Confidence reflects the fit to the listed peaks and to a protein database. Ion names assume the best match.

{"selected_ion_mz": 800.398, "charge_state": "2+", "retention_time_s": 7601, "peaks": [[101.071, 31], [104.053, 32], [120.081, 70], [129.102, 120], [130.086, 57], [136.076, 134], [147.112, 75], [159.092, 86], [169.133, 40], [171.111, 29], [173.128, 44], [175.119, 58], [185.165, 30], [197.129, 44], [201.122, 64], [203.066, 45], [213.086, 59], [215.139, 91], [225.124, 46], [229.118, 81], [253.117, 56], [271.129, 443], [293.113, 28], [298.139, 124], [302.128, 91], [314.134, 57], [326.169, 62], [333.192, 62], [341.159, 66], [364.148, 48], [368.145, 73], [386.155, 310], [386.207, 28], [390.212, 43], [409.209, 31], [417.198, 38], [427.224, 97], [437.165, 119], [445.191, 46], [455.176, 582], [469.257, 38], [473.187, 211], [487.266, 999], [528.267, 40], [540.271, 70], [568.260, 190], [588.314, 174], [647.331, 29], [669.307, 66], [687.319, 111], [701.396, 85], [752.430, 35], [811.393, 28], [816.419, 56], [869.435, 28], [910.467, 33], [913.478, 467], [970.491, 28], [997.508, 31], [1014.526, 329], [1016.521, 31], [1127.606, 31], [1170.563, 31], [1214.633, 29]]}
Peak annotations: 147.11: y1 +K | 333.19: y2 +W | 390.21: y3 +G | 487.27: y4 +P | 588.31: y5 +T | 701.40: y6 +I | 816.42: y7 +D | 913.48: y8 +P | 1014.53: y9 +T | 1127.61: y10 +I | 1214.63: y11 +S | 271.13: b2 +[Formyl]-EL | 386.16: b3 +D | 473.19: b4 +S | 687.32: b6 +IT | 129.10: y1-H2O | 130.09: y1-NH3 | 469.26: y4-H2O | 253.12: b2-H2O | 368.15: b3-H2O | 455.18: b4-H2O | 568.26: b5-H2O | 669.31: b6-H2O | 445.19: a4 | 173.13: int(SI-CO) | 197.13: int(IT-H2O) | 201.12: int(SI) | 203.07: int(DS) | 213.09: int(PD) | 215.14: int(IT) | 229.12: int(LD) | 314.13: int(TPD) | 326.17: int(PDI) | 341.16: int(PGW) | 417.20: int(DSIT) | 159.09: imm W
Ranking: {"[Formyl]-ELDSITPDITPGWK": "85%"}
Modified residues: formylation on the N-terminus
Calculated monoisotopic mass: 1598.7828 Da
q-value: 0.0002
Protein match: MICOS complex subunit Mic60 (Immt, Q8CAQ8)
Location: 371-384
Taxon: Mus musculus

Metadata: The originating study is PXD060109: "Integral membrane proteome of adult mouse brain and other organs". Sample species: Mus musculus. For digestion, trypsin was used.